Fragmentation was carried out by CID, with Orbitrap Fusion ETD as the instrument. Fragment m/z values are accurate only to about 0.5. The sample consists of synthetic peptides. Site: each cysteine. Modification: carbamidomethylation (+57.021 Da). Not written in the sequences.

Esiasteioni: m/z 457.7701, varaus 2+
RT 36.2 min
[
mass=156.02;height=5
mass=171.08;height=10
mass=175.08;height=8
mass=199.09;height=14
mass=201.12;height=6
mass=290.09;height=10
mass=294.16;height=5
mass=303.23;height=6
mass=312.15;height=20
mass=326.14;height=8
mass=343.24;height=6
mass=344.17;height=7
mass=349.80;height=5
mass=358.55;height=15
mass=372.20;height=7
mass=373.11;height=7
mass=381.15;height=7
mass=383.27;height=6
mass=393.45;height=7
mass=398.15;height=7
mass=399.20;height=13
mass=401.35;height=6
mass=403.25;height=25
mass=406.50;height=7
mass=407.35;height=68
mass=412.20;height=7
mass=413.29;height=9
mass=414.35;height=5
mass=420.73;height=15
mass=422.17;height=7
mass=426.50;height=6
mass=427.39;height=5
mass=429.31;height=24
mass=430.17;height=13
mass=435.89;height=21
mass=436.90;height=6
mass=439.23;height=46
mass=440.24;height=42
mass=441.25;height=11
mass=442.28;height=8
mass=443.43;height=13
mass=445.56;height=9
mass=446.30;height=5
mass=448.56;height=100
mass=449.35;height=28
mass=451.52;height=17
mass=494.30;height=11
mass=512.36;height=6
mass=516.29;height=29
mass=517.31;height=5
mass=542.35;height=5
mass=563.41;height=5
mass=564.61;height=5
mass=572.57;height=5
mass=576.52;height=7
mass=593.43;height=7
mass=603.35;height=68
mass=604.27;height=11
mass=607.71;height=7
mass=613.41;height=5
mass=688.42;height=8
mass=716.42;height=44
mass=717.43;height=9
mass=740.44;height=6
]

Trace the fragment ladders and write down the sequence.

The precursor at m/z 457.7701, charge 2+, has a neutral mass of 913.526 Da.

From the C-terminus, the y series, with water plus one proton (19.018) as its origin:
y1 175.08: +156.06 = R
y2 290.09: +115.01 = D
y3 403.25: +113.16 = L/I
y4 516.29: +113.04 = L/I
y5 603.35: +87.06 = S
y6 716.42: +113.07 = L/I
Going from the last y ion to the whole peptide (MH+): 198.11 = tentatively P + T, or V + V, order unknown

b ladder as read from the N-terminus, with a proton (1.007) as the base:
b2 199.09: +198.08 = tentatively P + T, or V + V, order unknown
b3 312.15: +113.06 = L/I
b4 399.20: +87.05 = S
b5 512.36: +113.16 = L/I
b7 740.44: +228.08 = tentatively D + L/I, or E + V, or M + P, or N + N, order unknown
(MH+ - H2O) less the final b ion: 156.08 = R

From these steps alone: [gap 198.08]LSLLDR. Leu and Ile weigh the same, so both are written L.

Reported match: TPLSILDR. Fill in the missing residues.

- TP: calculated 198.100, observed 198.08
Its calculated mass is 913.523 Da, and the precursor gives 913.526.

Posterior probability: 99%
Matched peaks: 175.08 [y1], 290.09 [y2], 403.25 [y3], 516.29 [y4], 603.35 [y5], 716.42 [y6], 407.35 [y7++], 199.09 [b2], 312.15 [b3], 399.20 [b4], 512.36 [b5], 740.44 [b7], 294.16 [b3-H2O], 381.15 [b4-H2O], 494.30 [b5-H2O], 171.08 [a2], 448.56 [precursor-H2O++], 517.31 [y4 isotope], 604.27 [y5 isotope], 717.43 [y6 isotope]